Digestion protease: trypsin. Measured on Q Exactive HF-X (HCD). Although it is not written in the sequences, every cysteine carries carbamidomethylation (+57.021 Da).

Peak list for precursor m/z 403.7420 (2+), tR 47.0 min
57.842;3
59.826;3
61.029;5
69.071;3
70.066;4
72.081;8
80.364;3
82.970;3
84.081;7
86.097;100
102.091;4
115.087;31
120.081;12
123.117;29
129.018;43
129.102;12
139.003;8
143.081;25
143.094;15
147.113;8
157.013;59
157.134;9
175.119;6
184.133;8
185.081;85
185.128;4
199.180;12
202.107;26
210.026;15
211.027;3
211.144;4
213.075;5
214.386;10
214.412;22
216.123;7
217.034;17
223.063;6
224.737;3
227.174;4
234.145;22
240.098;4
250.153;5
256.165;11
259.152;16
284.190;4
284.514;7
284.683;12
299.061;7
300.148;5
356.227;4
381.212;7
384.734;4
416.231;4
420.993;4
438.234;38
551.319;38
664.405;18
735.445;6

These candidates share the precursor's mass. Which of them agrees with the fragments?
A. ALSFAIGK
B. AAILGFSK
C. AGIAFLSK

Answer: B
The matched b and y ions number 3 for A, 9 for B and 3 for C.

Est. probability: 0.99
Fragment matches:
84.081	imm(K-NH3)
86.097	imm(L/I)
115.087	a2
120.081	imm(F)
129.102	y1-H2O
143.081	b2
147.113	y1
234.145	y2
256.165	b3
381.212	y3
438.234	y4
551.319	y5
664.405	y6
735.445	y7